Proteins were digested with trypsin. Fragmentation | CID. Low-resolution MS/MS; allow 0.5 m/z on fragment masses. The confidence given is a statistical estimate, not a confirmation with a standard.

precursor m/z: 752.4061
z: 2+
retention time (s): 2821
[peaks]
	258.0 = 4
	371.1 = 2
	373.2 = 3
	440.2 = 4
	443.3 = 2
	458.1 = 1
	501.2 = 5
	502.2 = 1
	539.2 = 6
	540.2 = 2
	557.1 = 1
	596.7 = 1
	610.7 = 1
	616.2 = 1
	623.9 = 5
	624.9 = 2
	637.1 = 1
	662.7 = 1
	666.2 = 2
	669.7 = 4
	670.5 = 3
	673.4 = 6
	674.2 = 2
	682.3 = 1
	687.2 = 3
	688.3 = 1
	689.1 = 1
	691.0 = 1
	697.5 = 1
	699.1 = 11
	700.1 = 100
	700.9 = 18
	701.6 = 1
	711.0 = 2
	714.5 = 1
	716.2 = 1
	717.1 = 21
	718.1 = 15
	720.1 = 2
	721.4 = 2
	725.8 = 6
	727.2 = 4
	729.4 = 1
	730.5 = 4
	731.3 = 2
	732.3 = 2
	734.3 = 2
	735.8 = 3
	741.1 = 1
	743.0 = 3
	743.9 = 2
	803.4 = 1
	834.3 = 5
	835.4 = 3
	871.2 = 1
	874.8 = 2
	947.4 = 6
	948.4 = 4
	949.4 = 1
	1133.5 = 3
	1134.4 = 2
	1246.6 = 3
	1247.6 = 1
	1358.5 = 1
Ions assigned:
- y3 +PEK, 373.2
- y4 +K, 501.2
- y6 +AD, 687.2
- y7 +F, 834.3
- y8 +I, 947.4
- y10 +SV, 1133.5
- y11 +L, 1246.6
- y11++, 623.9
- b4-H2O, 440.2
- b5-H2O, 539.2
- y4 isotope, 502.2
- y6 isotope, 688.3
- y7 isotope, 835.4
- y8 isotope, 948.4
- y10 isotope, 1134.4
- y11 isotope, 1247.6
What it could be: {"(cam)-AELSVIFADKPEK": "70%"}
Observed mass: 1502.798 Da